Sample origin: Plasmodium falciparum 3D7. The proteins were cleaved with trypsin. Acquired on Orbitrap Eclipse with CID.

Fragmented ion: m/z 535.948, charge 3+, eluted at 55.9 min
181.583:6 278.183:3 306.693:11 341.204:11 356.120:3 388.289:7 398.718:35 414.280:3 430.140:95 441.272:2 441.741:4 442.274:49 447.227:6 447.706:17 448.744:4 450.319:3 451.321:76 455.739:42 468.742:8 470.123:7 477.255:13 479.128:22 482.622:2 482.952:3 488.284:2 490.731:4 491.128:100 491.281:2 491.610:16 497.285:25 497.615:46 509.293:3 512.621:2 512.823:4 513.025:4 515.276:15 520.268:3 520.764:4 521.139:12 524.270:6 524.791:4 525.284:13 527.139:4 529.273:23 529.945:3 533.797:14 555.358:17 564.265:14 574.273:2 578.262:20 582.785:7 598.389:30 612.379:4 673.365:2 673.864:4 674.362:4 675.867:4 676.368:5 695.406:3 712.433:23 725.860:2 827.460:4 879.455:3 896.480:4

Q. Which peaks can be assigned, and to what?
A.
451.321	y1
442.274	b1
455.739	b6-H3PO4++
398.718	b5-H3PO4++
598.389	y2
712.433	y3
529.273	b7-H3PO4++
578.262	b7++
555.358	b2
447.706	b5++
533.797	y7-H3PO4++
477.255	y6-H3PO4++
341.204	b4-H3PO4++
306.693	b3++
582.785	y7++
612.379	b3
448.744	y5-H3PO4++
896.480	y5-H3PO4
827.460	y4
695.406	y3-NH3
529.945	precursor-H2O+++
414.280	a1
278.183	b2++
574.273	y7-NH3++

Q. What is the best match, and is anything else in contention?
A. (tmtpro)-HIGS(ph)DNFK(tmtpro)
Certainty: confident
Runners-up: nothing close